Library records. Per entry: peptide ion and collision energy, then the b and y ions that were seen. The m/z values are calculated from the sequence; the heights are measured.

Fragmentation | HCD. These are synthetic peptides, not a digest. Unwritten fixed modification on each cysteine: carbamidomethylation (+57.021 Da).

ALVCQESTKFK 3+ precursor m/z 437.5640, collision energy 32
[147.113 250] <y1+>
[185.128 999] <b2+>
[284.197 30] <b3+>
[294.181 250] <y2+>
[305.682 20] <y5++>
[422.276 100] <y3+>
[434.232 30] <y7++>
[514.247 839] <y8++>
[523.324 110] <y4+>
[563.782 280] <y9++>
[610.356 290] <y5+>
[620.324 30] <y10++>
[739.398 350] <y6+>
[867.457 290] <y7+>
[1027.488 170] <y8+>

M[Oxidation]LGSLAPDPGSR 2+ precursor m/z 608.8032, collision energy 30
[175.119 10] <y1+>
[261.127 240] <b2+>
[314.656 10] <y6++>
[318.148 90] <b3+>
[405.180 70] <b4+>
[416.225 999] <y4+>
[518.264 30] <b5+>
[531.252 20] <y5+>
[589.301 50] <b6+>
[628.305 430] <y6+>
[699.342 310] <y7+>
[801.381 10] <b8+>
[812.426 160] <y8+>
[899.458 140] <y9+>
[956.480 430] <y10+>
[1069.564 30] <y11+>

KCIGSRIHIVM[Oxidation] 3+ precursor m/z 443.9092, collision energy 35
[166.053 969] <y1+>
[265.122 310] <y2+>
[289.133 40] <b2+>
[351.689 30] <b6++>
[378.206 20] <y3+>
[402.217 20] <b3+>
[408.231 20] <b7++>
[464.755 10] <y8++>
[476.761 999] <b8++>
[521.297 20] <y9++>
[533.303 370] <b9++>
[582.837 70] <b10++>
[601.313 50] <y10++>
[815.456 10] <b7+>
[928.503 20] <y8+>
[952.515 60] <b8+>

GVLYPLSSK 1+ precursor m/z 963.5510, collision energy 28
[157.097 10] <b2+>
[234.145 10] <y2+>
[270.181 190] <b3+>
[321.177 100] <y3+>
[433.245 50] <b4+>
[434.261 10] <y4+>
[530.297 30] <b5+>
[531.314 999] <y5+>
[643.381 40] <b6+>
[694.377 190] <y6+>
[730.413 40] <b7+>
[807.461 100] <y7+>
[817.445 20] <b8+>

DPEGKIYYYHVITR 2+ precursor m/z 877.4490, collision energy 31
[175.119 60] <y1+>
[213.087 80] <b2+>
[276.167 50] <y2+>
[342.130 90] <b3+>
[389.251 60] <y3+>
[399.151 80] <b4+>
[488.319 50] <y4+>
[527.246 120] <b5+>
[625.378 130] <y5+>
[640.330 160] <b6+>
[678.377 20] <y10++>
[706.888 240] <y11++>
[771.409 70] <y12++>
[788.441 170] <y6+>
[803.393 50] <b7+>
[819.936 999] <y13++>
[951.505 250] <y7+>
[966.457 30] <b8+>
[1114.568 639] <y8+>
[1129.520 10] <b9+>
[1227.652 410] <y9+>
[1355.747 20] <y10+>
[1365.647 20] <b11+>
[1412.769 110] <y11+>
[1541.811 20] <y12+>

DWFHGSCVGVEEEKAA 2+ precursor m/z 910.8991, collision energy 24
[161.092 30] <y2+>
[289.187 180] <y3+>
[302.114 130] <b2+>
[418.230 120] <y4+>
[547.272 80] <y5+>
[586.241 180] <b4+>
[643.262 70] <b5+>
[676.315 160] <y6+>
[686.812 380] <y13++>
[702.288 40] <b12++>
[730.294 60] <b6+>
[760.346 240] <y14++>
[766.809 70] <b13++>
[830.857 140] <b14++>
[832.405 150] <y8+>
[853.386 280] <y15++>
[866.375 999] <b15++>
[890.325 50] <b7+>
[931.473 50] <y9+>
[989.393 200] <b8+>
[1046.415 60] <b9+>
[1145.483 260] <b10+>
[1178.536 40] <y11+>
[1235.557 190] <y12+>
[1274.526 140] <b11+>
[1403.568 80] <b12+>
[1532.611 60] <b13+>

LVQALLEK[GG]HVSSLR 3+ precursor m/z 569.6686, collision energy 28
[175.119 60] <y1+>
[213.160 260] <b2+>
[288.203 20] <y2+>
[341.218 110] <b3+>
[349.701 30] <y6++>
[375.235 40] <y3+>
[412.255 40] <b4+>
[462.267 120] <y4+>
[470.770 110] <y7++>
[525.340 30] <b5+>
[535.291 150] <y8++>
[561.336 80] <y5+>
[591.833 300] <y9++>
[648.375 380] <y10++>
[683.894 809] <y11++>
[698.394 100] <y6+>
[747.923 999] <y12++>
[797.457 160] <y13++>
[940.532 60] <y7+>
[1069.575 60] <y8+>
[1182.659 50] <y9+>
[1295.743 30] <y10+>

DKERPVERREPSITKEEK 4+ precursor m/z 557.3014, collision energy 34
[147.113 615] <y1+>
[276.155 384] <y2+>
[432.565 307] <b10+++>
[458.256 154] <y11+++>
[533.293 77] <y4+>
[565.304 77] <b14+++>
[583.823 77] <b9++>
[608.003 538] <b15+++>
[634.341 77] <y5+>
[651.017 922] <b16+++>
[661.692 154] <y16+++>
[694.031 999] <b17+++>
[854.437 77] <b7+>

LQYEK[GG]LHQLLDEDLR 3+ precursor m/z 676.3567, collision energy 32
[175.119 100] <y1+>
[242.150 430] <b2+>
[288.203 899] <y2+>
[403.230 50] <y3+>
[405.213 30] <b3+>
[532.273 200] <y4+>
[569.796 140] <y9++>
[577.801 10] <b8++>
[626.338 60] <y10++>
[647.299 210] <y5+>
[747.407 210] <y11++>
[748.399 40] <b11++>
[760.384 280] <y6+>
[776.394 20] <b5+>
[811.928 220] <y12++>
[812.920 20] <b12++>
[873.468 280] <y7+>
[893.460 999] <y13++>
[957.489 70] <y14++>
[1001.526 230] <y8+>
[1026.537 80] <b7+>
[1138.585 320] <y9+>
[1251.669 130] <y10+>
[1493.807 10] <y11+>